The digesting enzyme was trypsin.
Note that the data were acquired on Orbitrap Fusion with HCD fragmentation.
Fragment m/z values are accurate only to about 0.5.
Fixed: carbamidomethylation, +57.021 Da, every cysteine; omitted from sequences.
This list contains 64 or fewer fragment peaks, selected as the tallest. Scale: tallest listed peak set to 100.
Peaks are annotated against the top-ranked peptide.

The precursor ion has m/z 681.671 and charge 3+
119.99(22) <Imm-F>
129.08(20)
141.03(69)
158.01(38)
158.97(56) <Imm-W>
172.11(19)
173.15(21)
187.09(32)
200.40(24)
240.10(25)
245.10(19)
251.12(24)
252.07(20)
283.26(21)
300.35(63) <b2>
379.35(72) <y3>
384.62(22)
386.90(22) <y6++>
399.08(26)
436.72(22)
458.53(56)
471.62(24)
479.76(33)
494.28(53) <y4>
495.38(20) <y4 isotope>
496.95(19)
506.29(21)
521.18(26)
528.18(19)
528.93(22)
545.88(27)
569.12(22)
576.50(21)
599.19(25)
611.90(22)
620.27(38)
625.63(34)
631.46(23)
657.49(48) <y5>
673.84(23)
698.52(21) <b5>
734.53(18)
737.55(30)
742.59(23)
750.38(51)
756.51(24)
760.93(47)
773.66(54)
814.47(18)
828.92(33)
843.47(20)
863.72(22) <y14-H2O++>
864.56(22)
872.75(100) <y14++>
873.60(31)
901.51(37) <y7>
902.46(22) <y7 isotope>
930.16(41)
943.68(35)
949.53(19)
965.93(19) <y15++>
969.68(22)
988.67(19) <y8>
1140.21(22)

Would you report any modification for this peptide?
Modifications to report: none.

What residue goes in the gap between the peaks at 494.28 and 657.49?
The gap comes to 163.21. The residue that fits is tyrosine (Y), residue mass 163.06.

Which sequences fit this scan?
LWIREPFLSEDYDFGR (confidence 0.99)

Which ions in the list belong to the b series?
b2 and b5.

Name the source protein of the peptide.
Metallophosphoesterase (TK0001_3524, A0A2N9AS34), residues 155 to 170 (not unique: other genes encoding it, 1).

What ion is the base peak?
Ion: y14++. m/z: 872.75. Corresponds to the last 14 residues (IREPFLSEDYDFGR), charge 2+.

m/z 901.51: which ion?
m/z 901.51 is labelled y7, which refers to the last 7 residues (EDYDFGR), charge 1+.